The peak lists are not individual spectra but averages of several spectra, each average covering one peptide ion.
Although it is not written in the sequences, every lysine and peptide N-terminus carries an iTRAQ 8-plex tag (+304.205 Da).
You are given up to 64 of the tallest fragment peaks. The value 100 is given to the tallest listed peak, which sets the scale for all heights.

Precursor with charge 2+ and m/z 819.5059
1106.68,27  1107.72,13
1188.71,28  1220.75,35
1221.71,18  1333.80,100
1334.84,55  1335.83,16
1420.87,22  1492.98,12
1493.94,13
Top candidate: LNSQLEVVK
Estimated probability: 0.90
PTMs: only the fixed ones; Bonds covered: 2 of 8; From protein: Ankyrin repeat domain-containing protein 2A (AKR2A, Q9SAR5)
Identified fragments: {"y7": 1106.68, "y8": 1220.75, "y7 13C": 1107.72, "y8 13C": 1221.71}

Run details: The analysed material came from Arabidopsis thaliana. The technique used to fragment the peptides was CID. MS2 resolution: low (0.5 m/z tolerance).